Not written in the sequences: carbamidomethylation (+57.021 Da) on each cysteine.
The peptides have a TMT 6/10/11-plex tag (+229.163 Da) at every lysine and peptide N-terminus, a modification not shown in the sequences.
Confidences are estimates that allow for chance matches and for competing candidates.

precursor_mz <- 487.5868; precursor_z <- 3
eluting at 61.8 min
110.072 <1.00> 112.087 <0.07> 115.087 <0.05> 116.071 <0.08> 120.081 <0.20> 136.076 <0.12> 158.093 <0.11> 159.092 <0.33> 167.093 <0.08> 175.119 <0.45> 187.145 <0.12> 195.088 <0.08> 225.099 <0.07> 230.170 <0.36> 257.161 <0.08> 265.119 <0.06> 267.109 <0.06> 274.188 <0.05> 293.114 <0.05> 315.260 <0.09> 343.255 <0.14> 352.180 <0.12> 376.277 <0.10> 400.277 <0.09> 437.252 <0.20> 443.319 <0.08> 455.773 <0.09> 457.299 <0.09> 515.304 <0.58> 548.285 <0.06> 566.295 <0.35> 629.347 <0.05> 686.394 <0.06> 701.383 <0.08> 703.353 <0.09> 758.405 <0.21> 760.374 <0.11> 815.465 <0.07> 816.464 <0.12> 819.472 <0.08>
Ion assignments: y1 175.119, y2 274.188, y3 437.252, y4 566.295, y5 703.353, y5++ 352.180, y6 760.374, b1 343.255, b2 400.277, b3 515.304, b4 701.383, b5 758.405, y1-NH3 158.093, y2-NH3 257.161, y4-H2O 548.285, a1 315.260, int GH-CO 167.093, int GH 195.088, int EY-CO 265.119, int HE 267.109, int EY 293.114, imm(H) 110.072, imm(R-NH3) 112.087, imm(Y) 136.076, imm(W) 159.092, intact tag 230.170
Assignment: IGDWGHEYVR, probability 0.99
Modifications: only the fixed ones
Formula: C64[13C]4H98N17[15N]O18
Monoisotopic mass: 1459.7411 Da
Error: -1.7 ppm
Intensity explained: 80%
Bond coverage: 9 of 9
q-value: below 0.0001
Protein match: 26S proteasome non-ATPase regulatory subunit 2 (Rpn1, Q9VW54)
Protein's organism: Drosophila melanogaster
Observed mass: 1459.739 Da
Order not shown by the fragments: none

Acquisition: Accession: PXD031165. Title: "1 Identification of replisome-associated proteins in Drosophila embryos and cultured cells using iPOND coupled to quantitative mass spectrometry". Organism(s): Drosophila melanogaster. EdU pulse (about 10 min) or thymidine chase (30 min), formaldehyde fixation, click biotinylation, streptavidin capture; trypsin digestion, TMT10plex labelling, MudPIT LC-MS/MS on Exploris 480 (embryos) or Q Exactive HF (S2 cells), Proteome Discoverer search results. Conditions of this sample: extract: iPOND streptavidin pull-down of EdU-labelled nascent chromatin; multiplexed conditions: EdU pulse and thymidine chase replicates. The protease used was trypsin. The fragmentation method was HCD.